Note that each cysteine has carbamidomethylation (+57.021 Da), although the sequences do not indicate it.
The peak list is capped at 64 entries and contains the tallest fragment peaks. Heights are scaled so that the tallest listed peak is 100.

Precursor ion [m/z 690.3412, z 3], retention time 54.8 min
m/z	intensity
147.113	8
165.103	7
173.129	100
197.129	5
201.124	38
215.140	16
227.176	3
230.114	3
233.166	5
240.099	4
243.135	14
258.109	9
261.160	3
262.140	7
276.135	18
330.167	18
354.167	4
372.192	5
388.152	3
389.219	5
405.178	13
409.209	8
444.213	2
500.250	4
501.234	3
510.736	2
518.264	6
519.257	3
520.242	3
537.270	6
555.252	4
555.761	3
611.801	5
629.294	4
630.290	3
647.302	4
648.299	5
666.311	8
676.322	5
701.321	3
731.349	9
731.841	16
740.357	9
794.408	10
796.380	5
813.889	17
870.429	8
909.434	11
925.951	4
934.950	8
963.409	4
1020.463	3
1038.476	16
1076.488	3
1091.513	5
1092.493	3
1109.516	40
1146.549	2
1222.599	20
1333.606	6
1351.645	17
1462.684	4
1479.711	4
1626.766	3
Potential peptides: {"SLELFQEIAEDKEQFDK": "99%"}
Elemental formula: C92H141N21O33
Calculated mass: 2068.0001 Da
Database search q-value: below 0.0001
Protein's organism: Gibberella zeae
Precursor neutral mass: 2068.002 Da
Residues whose order the peaks leave open: S1-L2
Fragment assignments:
147.113	8	y1
165.103	7	n/a
173.129	100	a2
197.129	5	n/a
201.124	38	b2
215.140	16	internal-LE-CO
227.176	3	n/a
230.114	3	internal-QE-CO
233.166	5	internal-LF-CO
240.099	4	internal-QE-H2O
243.135	14	internal-LE
258.109	9	internal-QE
261.160	3	internal-LF
262.140	7	y2
276.135	18	internal-FQ
330.167	18	b3
354.167	4	n/a
372.192	5	n/a
388.152	3	n/a
389.219	5	internal-LFQ
405.178	13	internal-FQE
409.209	8	y3
444.213	2	internal-AEDK
500.250	4	n/a
501.234	3	internal-DKEQ
510.736	2	y8-H2O++
518.264	6	internal-ELFQ
519.257	3	y4-H2O
520.242	3	y4-NH3
537.270	6	y4
555.252	4	n/a
555.761	3	n/a
611.801	5	y10++
629.294	4	n/a
630.290	3	n/a
647.302	4	n/a
648.299	5	y5-H2O
666.311	8	y5
676.322	5	y11++
701.321	3	n/a
731.349	9	y12-H2O++
731.841	16	y12-NH3++
740.357	9	y12++
794.408	10	y6
796.380	5	n/a
813.889	17	y13++
870.429	8	y14++
909.434	11	y7
925.951	4	y15-H2O++
934.950	8	y15++
963.409	4	n/a
1020.463	3	y8-H2O
1038.476	16	y8
1076.488	3	n/a
1091.513	5	y9-H2O
1092.493	3	y9-NH3
1109.516	40	y9
1146.549	2	n/a
1222.599	20	y10
1333.606	6	n/a
1351.645	17	y11
1462.684	4	y12-NH3
1479.711	4	y12
1626.766	3	y13

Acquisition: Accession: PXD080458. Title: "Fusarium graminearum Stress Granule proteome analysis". Material from Fusarium graminearum was analysed. Stress granule-enriched fraction separated by SDS-PAGE; bands excised and trypsin digested; EASY-nLC-1000 with PepMap C18, 90 min gradient; Q Exactive, positive mode, data-dependent top-10 HCD. Sample details: extract: stress granule-enriched fraction. The digest was prepared with trypsin. Instrument for these spectra: Q Exactive.